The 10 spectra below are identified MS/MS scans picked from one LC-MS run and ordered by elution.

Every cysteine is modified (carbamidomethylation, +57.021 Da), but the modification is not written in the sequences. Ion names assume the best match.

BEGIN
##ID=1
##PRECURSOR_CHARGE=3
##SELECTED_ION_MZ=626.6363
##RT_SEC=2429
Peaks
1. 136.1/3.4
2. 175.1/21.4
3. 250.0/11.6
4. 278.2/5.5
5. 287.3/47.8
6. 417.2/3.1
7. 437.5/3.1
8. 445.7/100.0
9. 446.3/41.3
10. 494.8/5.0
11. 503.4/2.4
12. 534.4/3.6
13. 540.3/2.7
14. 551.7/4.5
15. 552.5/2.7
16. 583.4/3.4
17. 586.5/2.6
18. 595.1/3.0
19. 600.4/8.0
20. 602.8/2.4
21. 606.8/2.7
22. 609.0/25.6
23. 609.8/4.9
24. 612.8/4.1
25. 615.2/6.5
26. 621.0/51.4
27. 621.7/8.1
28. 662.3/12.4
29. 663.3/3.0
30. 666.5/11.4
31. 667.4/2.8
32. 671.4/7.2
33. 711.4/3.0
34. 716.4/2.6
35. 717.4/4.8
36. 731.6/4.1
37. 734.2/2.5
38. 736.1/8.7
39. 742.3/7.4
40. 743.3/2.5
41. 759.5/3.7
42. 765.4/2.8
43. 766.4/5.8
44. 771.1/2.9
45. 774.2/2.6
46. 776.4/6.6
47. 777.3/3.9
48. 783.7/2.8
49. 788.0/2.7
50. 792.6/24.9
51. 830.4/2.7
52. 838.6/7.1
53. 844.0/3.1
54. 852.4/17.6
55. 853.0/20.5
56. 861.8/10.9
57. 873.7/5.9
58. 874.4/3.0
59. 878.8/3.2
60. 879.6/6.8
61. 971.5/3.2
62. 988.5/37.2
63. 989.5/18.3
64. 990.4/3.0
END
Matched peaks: 175.1 is y1; 417.2 is y3; 287.3 is y4++; 759.5 is y6; 445.7 is y7++; 503.4 is y8++; 609.0 is y10++; 666.5 is y11++; 278.2 is b2; 662.3 is b5; 776.4 is b6; 988.5 is b8; 788.0 is b13++; 852.4 is b14++; 671.4 is y5-NH3; 971.5 is b8-NH3; 250.0 is a2; 136.1 is imm(Y); 663.3 is b5 iso1; 777.3 is b6 iso1; 989.5 is b8 iso1
ID: NYLRDNPDMADRLER
Posterior probability: 99%
Protein: Protein RecA (recA, A0A147IR65); Position in protein: 320-334; Measured neutral mass: 1876.887 Da; Order not shown by the fragments: N1-Y2, L3-R4, A10-D11

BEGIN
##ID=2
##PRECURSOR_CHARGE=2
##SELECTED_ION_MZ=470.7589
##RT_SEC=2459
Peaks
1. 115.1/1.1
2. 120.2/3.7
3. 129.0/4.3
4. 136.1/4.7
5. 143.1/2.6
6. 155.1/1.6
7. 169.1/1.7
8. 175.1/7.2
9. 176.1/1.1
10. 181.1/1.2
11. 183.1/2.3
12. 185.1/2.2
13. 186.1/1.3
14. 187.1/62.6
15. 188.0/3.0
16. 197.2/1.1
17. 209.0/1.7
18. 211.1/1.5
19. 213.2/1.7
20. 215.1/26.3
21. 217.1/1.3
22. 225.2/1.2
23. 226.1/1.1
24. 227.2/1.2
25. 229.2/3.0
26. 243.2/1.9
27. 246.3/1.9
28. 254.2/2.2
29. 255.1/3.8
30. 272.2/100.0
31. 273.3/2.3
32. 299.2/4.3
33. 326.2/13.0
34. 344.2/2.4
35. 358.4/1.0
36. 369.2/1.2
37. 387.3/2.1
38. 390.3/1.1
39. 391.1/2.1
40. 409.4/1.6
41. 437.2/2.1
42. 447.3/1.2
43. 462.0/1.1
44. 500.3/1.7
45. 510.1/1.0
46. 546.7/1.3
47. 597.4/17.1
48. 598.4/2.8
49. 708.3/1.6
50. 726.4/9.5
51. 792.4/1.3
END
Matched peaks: 175.1 is y1; 272.2 is y2; 387.3 is y3; 597.4 is y5; 299.2 is y5++; 726.4 is y6; 215.1 is b2; 344.2 is b3; 254.2 is y2-H2O; 255.1 is y2-NH3; 326.2 is b3-H2O; 187.1 is a2; 598.4 is y5 iso1
ID: TLEPLDPR
Posterior probability: 99%
Measured neutral mass: 939.503 Da; Order not shown by the fragments: T1-L2, P4-L5

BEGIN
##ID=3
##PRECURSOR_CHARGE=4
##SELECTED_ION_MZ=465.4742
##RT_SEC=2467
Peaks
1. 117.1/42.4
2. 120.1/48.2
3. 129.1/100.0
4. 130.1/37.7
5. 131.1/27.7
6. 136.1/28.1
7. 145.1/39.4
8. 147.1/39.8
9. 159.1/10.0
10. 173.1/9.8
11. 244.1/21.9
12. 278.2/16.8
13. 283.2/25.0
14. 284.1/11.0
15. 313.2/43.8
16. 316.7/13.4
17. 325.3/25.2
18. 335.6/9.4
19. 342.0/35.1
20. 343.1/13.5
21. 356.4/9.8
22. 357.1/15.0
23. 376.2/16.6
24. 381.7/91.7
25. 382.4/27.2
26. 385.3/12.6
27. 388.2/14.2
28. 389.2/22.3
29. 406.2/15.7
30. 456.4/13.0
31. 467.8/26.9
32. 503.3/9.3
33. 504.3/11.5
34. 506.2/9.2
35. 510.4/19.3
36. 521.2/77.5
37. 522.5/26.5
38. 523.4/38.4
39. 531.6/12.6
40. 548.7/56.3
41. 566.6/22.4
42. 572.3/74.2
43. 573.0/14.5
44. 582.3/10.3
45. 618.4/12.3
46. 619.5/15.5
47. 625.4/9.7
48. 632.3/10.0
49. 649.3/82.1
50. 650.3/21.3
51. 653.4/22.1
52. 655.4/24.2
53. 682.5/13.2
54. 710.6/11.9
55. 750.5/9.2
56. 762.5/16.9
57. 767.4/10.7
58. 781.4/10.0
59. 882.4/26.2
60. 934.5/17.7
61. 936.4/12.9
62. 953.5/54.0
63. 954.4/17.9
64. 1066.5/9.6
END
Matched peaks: 147.1 is y1; 278.2 is y2; 406.2 is y3; 521.2 is y4; 649.3 is y5; 762.5 is y6; 381.7 is y6++; 934.5 is y8; 467.8 is y8++; 510.4 is y12+++; 548.7 is y13+++; 572.3 is y14+++; 145.1 is b2; 244.1 is b5++; 129.1 is y1-H2O; 388.2 is y3-H2O; 389.2 is y3-NH3; 503.3 is y4-H2O; 117.1 is a2; 632.3 is b6-H2O or y5-NH3; 120.1 is imm(F); 136.1 is imm(Y)
ID: GSADRYFQGDIKDQMK
Posterior probability: 99%
Protein: Inosine-5'-monophosphate dehydrogenase (guaB, A0A147J8P3); Position in protein: 394-409; Measured neutral mass: 1857.868 Da; Order not shown by the fragments: G1-S2, Y6-Q8, G9-D10

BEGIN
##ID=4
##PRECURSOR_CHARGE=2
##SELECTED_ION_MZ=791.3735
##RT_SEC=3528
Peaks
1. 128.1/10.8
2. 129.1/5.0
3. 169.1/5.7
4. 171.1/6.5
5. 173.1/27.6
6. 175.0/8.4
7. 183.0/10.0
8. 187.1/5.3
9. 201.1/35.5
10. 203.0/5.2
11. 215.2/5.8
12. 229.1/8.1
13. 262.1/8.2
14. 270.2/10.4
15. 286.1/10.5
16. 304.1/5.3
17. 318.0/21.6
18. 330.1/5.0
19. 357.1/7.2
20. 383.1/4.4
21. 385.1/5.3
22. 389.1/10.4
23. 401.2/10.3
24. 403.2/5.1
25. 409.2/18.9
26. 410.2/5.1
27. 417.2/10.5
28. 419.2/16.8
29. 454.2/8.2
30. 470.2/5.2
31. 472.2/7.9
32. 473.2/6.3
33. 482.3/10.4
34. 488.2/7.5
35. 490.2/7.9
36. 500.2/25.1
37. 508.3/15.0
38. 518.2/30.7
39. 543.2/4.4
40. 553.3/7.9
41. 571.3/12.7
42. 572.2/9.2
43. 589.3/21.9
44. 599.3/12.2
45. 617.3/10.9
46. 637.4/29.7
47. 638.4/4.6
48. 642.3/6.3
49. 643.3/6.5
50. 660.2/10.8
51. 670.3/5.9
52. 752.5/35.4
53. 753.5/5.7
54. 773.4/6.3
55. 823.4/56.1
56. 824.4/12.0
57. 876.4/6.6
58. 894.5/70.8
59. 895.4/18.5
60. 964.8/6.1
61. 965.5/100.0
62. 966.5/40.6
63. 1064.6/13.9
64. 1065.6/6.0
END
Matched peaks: 175.0 is y1; 262.1 is y2; 409.2 is y3; 508.3 is y4; 637.4 is y5; 752.5 is y6; 823.4 is y7; 894.5 is y8; 965.5 is y9; 1064.6 is y10; 201.1 is b2; 403.2 is b4; 518.2 is b5; 617.3 is b6; 876.4 is y8-H2O; 183.0 is b2-H2O; 270.2 is b3-H2O; 385.1 is b4-H2O; 500.2 is b5-H2O; 599.3 is b6-H2O; 670.3 is b7-H2O; 173.1 is a2; 589.3 is a6; 410.2 is y3 iso1; 638.4 is y5 iso1; 753.5 is y6 iso1; 824.4 is y7 iso1; 895.4 is y8 iso1; 966.5 is y9 iso1; 1065.6 is y10 iso1
ID: VTSDDVAAADEVFSR
Posterior probability: 99%
Protein: DNA gyrase subunit B (gyrB, A0A147I3A0); Position in protein: 791-805; Measured neutral mass: 1580.732 Da; Order not shown by the fragments: V1-T2, S3-D4

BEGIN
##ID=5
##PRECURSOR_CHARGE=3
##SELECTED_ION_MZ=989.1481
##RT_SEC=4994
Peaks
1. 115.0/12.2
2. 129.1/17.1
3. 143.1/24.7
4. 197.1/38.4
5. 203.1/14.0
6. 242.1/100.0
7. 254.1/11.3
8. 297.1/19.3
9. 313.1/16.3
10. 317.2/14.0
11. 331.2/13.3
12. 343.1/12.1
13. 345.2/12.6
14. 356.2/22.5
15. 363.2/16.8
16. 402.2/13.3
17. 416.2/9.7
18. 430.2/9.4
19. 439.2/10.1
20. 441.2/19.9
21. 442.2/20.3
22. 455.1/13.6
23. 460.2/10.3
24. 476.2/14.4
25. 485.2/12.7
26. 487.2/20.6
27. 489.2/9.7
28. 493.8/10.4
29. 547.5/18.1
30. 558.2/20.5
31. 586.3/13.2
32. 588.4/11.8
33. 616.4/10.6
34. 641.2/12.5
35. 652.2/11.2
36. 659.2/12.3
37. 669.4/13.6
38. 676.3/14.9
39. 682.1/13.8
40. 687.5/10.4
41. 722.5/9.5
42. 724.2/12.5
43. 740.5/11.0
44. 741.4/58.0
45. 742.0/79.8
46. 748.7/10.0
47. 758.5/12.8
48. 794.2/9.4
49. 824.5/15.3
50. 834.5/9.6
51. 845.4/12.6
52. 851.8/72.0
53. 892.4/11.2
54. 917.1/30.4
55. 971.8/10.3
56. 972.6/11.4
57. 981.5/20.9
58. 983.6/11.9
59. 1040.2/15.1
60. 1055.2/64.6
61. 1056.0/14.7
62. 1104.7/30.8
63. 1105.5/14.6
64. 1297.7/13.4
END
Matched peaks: 363.2 is y3; 476.2 is y4; 676.3 is y6; 834.5 is y8; 851.8 is y16++; 917.1 is y17++; 981.5 is y18++; 1055.2 is y19++; 1104.7 is y20++; 143.1 is b2; 242.1 is b3; 430.2 is b5; 487.2 is b6; 586.3 is b7; 687.5 is b8; 758.5 is b9; 129.1 is y1-H2O; 972.6 is y18-H2O++; 669.4 is b8-H2O; 892.4 is b18-H2O++; 115.0 is a2; 402.2 is a5; 345.2 is y3-H2O or a4
ID: AAVMGGVTAVFEMPNTKPNTDSAEAITDK
Posterior probability: 99%
Measured neutral mass: 2964.422 Da; Order not shown by the fragments: M4-G5, P14-D21, S22-A23, E24-A25, T27-K29

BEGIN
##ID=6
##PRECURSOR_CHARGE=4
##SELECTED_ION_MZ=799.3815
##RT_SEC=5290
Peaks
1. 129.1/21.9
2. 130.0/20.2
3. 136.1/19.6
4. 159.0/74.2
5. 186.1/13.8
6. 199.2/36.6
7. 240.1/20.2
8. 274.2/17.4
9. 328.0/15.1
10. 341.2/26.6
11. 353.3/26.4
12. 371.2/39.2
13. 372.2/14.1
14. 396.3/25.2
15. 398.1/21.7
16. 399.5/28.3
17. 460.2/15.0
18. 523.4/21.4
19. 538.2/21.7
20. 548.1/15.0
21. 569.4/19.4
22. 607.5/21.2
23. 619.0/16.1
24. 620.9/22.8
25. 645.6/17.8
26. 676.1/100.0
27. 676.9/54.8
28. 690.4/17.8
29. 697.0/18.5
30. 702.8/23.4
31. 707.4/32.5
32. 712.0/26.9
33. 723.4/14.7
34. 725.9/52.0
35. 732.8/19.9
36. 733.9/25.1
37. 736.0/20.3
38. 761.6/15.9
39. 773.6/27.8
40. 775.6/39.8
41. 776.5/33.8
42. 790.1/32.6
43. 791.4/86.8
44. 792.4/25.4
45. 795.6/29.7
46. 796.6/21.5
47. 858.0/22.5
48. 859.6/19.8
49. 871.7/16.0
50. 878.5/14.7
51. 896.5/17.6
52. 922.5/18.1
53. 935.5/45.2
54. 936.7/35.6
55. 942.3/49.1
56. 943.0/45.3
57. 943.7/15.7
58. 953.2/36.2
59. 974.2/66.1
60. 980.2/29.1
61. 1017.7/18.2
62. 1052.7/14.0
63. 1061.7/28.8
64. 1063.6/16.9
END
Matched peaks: 399.5 is y6++; 607.5 is y10++; 676.1 is y11++; 790.1 is y13++; 953.2 is y15++; 1017.7 is y16++; 942.3 is y23+++; 371.2 is b3; 186.1 is b3++; 240.1 is b2-H2O; 353.3 is b3-H2O; 871.7 is y14++ or y21+++; 136.1 is imm(Y); 372.2 is b3 iso1
ID: EKLPDDFQTSEYYLDHGMLDMVVHRR
Posterior probability: 90%
Protein: Acetyl-coenzyme A carboxylase carboxyl transferase subunit beta (accD, A0A147J3F0); Position in protein: 239-264; Measured neutral mass: 3193.497 Da; Order not shown by the fragments: E1-L3, P4-S10, L14-D15, G17-D20, M21-R26

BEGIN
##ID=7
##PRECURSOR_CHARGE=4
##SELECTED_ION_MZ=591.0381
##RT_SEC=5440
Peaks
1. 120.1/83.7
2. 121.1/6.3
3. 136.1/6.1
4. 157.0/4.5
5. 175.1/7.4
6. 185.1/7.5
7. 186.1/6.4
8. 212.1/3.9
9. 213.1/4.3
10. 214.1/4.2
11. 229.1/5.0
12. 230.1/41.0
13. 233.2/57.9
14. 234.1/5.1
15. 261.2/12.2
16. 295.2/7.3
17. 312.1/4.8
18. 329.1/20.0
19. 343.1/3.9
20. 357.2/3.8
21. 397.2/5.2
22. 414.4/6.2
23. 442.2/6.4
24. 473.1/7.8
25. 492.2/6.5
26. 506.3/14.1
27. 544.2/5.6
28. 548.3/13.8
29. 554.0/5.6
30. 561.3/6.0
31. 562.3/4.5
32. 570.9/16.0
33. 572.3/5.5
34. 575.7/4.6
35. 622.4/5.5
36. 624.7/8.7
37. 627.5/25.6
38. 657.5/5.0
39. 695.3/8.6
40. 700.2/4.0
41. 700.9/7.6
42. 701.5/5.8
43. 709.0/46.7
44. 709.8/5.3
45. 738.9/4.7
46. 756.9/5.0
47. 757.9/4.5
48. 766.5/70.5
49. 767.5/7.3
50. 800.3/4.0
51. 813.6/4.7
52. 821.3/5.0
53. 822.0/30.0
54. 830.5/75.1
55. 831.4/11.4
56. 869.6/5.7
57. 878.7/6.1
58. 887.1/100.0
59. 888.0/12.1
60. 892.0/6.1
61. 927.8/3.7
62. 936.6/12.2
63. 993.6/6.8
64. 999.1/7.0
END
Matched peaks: 175.1 is y1; 492.2 is y4; 506.3 is y8++; 570.9 is y9++; 627.5 is y10++; 709.0 is y11++; 766.5 is y12++; 936.6 is y15++; 624.7 is y15+++; 261.2 is b2; 695.3 is y17-H2O+++; 233.2 is a2; 830.5 is b7 or y13++; 887.1 is y14++ or b14++; 120.1 is imm(F); 136.1 is imm(Y)
ID: FLDNVLQDYIERHEPGMER
Posterior probability: 99%
Measured neutral mass: 2360.123 Da; Order not shown by the fragments: F1-L2, D3-N4, V5-Q7, R12-P15, G16-E18

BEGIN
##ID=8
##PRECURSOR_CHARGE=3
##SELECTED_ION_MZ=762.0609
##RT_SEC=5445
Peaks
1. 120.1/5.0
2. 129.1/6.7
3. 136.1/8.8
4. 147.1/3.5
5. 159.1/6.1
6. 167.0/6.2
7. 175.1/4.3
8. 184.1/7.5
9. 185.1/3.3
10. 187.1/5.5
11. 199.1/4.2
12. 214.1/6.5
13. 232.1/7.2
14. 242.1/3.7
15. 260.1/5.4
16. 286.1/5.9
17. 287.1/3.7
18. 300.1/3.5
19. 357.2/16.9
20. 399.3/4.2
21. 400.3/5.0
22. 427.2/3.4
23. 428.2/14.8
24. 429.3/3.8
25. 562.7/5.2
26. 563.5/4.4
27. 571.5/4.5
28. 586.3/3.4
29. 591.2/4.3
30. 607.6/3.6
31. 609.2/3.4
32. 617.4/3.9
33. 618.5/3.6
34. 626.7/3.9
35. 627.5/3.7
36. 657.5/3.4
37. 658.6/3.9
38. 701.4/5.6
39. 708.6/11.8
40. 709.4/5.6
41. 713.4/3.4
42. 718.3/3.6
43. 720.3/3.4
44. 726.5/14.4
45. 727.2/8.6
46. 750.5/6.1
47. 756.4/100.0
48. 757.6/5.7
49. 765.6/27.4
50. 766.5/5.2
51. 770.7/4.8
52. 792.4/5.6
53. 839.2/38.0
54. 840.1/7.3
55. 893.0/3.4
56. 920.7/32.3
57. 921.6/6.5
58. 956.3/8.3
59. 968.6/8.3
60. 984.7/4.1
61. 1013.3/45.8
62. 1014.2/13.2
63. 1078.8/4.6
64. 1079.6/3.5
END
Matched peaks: 175.1 is y1; 586.3 is y6; 657.5 is y7; 770.7 is y8; 968.6 is y10; 708.6 is y13++; 765.6 is y14++; 839.2 is y15++; 920.7 is y16++; 956.3 is y17++; 984.7 is y18++; 1013.3 is y19++; 1078.8 is y20++; 260.1 is b2; 242.1 is b2-H2O; 300.1 is b3-NH3; 357.2 is b4-NH3; 428.2 is b5-NH3; 591.2 is b6-NH3; 727.2 is a7; 756.4 is precursor-H2O+++; 120.1 is imm(F); 136.1 is imm(Y); 429.3 is b5-NH3 iso1
ID: QMGGAYFNYQRPTLAGLLAGR
Posterior probability: 99%
Protein: Copper resistance system multicopper oxidase (HKX05_16190, A0A7Y7QYL1); Position in protein: 197-217; Measured neutral mass: 2283.161 Da; Order not shown by the fragments: Y9-R11, P12-T13, G16-G20

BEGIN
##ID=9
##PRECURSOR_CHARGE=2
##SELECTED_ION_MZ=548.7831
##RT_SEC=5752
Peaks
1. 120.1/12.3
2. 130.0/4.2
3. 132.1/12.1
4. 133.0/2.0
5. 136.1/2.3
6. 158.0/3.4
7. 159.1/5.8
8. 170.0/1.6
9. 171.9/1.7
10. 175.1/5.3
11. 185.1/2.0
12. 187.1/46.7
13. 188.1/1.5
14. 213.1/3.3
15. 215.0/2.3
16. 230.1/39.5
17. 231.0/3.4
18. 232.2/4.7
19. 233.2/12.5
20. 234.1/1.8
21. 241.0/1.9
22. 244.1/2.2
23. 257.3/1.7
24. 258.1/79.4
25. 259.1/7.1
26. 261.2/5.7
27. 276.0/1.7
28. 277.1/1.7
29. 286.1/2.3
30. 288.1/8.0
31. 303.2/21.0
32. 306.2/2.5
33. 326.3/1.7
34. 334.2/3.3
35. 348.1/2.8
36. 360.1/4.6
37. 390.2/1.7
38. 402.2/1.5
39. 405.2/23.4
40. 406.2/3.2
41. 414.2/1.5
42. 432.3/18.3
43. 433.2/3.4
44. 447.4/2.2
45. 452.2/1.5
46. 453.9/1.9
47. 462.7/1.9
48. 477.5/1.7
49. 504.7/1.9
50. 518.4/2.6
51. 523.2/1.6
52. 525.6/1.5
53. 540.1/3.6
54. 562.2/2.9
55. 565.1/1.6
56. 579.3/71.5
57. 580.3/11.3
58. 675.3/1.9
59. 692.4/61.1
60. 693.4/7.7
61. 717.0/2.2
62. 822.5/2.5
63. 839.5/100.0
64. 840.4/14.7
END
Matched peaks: 175.1 is y1; 232.2 is y2; 303.2 is y3; 432.3 is y4; 579.3 is y5; 692.4 is y6; 839.5 is y7; 258.1 is b2; 405.2 is b3; 518.4 is b4; 158.0 is y1-NH3; 562.2 is y5-NH3; 822.5 is y7-NH3; 230.1 is a2; 120.1 is imm(F); 159.1 is imm(W); 406.2 is b3 iso1; 433.2 is y4 iso1; 580.3 is y5 iso1; 693.4 is y6 iso1; 840.4 is y7 iso1
ID: AWFLFEAGR
Posterior probability: 99%
Measured neutral mass: 1095.552 Da; Order not shown by the fragments: A1-W2

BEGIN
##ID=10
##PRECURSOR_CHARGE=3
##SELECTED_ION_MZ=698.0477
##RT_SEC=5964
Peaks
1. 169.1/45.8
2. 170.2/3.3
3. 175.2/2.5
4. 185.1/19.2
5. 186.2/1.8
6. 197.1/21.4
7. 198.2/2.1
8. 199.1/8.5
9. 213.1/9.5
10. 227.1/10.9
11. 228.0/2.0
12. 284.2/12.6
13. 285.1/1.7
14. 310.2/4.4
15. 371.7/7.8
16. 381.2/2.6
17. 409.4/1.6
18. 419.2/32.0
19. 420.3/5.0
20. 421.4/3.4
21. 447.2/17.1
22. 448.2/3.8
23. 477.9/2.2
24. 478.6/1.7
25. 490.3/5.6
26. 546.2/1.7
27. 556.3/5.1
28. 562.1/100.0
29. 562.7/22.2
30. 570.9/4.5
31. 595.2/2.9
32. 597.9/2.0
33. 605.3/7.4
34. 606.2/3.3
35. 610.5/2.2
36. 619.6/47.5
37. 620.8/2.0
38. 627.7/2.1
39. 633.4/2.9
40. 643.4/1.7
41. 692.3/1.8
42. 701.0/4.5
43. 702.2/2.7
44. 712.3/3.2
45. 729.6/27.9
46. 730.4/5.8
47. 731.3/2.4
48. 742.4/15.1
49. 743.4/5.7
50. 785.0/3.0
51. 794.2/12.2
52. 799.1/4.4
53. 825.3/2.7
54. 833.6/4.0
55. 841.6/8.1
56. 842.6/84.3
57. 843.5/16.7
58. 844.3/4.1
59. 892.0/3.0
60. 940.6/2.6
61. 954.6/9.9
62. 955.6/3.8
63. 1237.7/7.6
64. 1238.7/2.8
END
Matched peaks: 175.2 is y1; 419.2 is y3; 490.3 is y4; 605.3 is y5; 742.4 is y6; 371.7 is y6++; 841.6 is y7; 954.6 is y8; 477.9 is y8++; 570.9 is y10++; 1237.7 is y11; 619.6 is y11++; 701.0 is y12++; 729.6 is y13++; 794.2 is y14++; 842.6 is y15++; 562.1 is y15+++; 892.0 is y16++; 940.6 is y17++; 213.1 is b2; 310.2 is b3; 409.4 is b4; 610.5 is y11-H2O++; 785.0 is y14-H2O++; 833.6 is y15-H2O++; 185.1 is a2; 420.3 is y3 iso1; 606.2 is y5 iso1; 743.4 is y6 iso1; 955.6 is y8 iso1; 1238.7 is y11 iso1
ID: LVPVPEGYPSVLVHDALMR
Posterior probability: 99%
Protein: Endolytic murein transglycosylase (mltG, A0A7Y7QS83); Position in protein: 107-125; Measured neutral mass: 2091.121 Da; Order not shown by the fragments: L1-V2, S10-V11, L17-M18

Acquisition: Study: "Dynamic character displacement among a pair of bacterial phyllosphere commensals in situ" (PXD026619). Species in the dataset: Rhizobium sp. Leaf68 and Sphingomonas sp. Leaf257. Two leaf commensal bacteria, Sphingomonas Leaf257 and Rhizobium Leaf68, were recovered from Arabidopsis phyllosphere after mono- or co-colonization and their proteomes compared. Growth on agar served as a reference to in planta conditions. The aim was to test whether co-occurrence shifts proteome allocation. Digestion protease: trypsin. The instrument was Orbitrap Fusion, and the fragmentation method was HCD. Low-resolution MS/MS; allow 0.5 m/z on fragment masses.